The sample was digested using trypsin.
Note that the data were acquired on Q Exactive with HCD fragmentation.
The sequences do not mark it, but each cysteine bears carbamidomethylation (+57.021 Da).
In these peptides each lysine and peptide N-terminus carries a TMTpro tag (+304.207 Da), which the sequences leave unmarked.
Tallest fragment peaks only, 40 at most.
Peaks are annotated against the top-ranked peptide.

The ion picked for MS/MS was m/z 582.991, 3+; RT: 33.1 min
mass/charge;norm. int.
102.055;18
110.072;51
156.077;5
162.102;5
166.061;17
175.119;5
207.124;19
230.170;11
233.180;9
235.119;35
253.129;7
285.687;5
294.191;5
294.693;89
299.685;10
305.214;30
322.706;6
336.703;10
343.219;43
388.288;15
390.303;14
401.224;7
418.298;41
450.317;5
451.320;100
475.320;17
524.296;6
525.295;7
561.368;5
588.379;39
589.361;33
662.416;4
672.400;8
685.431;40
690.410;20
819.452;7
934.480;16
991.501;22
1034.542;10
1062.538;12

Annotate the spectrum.
| m/z | ion |
|---|---|
| 102.055 | immonium E |
| 110.072 | immonium H |
| 207.124 | PH-CO internal |
| 235.119 | PH internal |
| 294.693 | y(2)++ |
| 305.214 | cleaved tag |
| 343.219 | y(3)++ |
| 390.303 | a(1)+ |
| 418.298 | b(1)+ |
| 451.320 | y(1)+ |
| 475.320 | b(2)+ |
| 561.368 | a(3)+ |
| 588.379 | y(2)+ |
| 589.361 | b(3)+ |
| 662.416 | a(4)+ |
| 672.400 | b(4)-H2O+ |
| 685.431 | y(3)+ |
| 690.410 | b(4)+ |
| 819.452 | b(5)+ |
| 934.480 | b(6)+ |
| 991.501 | b(7)+ |
| 1034.542 | a(8)+ |
| 1062.538 | b(8)+ |

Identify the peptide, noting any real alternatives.
IGNTEDGAPHK (prob. 99%)